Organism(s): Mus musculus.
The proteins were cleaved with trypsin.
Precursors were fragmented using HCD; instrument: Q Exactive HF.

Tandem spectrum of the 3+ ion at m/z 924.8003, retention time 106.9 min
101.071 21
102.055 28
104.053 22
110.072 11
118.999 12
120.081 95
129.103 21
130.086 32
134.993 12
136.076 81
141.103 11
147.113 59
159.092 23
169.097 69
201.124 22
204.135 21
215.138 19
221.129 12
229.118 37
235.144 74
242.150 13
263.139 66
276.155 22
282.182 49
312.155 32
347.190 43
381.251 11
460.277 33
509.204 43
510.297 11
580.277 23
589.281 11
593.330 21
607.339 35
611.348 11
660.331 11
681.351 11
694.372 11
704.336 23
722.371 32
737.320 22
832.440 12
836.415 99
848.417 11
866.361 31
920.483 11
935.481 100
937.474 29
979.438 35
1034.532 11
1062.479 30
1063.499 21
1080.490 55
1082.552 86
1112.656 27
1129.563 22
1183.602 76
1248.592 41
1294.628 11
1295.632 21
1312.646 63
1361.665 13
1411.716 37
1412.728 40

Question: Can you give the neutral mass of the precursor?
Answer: Neutral mass: 2771.379 Da; formula: (m/z − 1.00728) × 3.

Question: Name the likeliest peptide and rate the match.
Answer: YVMDVEEITPAIVETFVNDFLAEK, probability 99%

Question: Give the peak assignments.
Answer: 102.055 = E immonium, 104.053 = M immonium, 120.081 = F immonium, 129.103 = y1-H2O, 130.086 = y1-NH3, 136.076 = Y immonium, 141.103 = int(PA-CO), 147.113 = y1, 169.097 = int(PA), 201.124 = int(VE-CO), 215.138 = int(IT), 229.118 = int(VE), 235.144 = a2, 263.139 = b2, 276.155 = y2, 282.182 = int(PAI), 347.190 = y3, 381.251 = int(PAIV), 460.277 = y4, 509.204 = b4, 607.339 = y5, 722.371 = y6, 737.320 = b6, 836.415 = y7, 866.361 = b7, 935.481 = y8, 979.438 = b8, 1062.479 = b9-H2O, 1080.490 = b9, 1082.552 = y9, 1183.602 = y10, 1248.592 = b11, 1294.628 = y11-H2O, 1312.646 = y11, 1361.665 = b12, 1411.716 = y12, 1412.728 = y12 13C

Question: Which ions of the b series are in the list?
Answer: b2, b4, b6, b7, b8, b9, b11 and b12.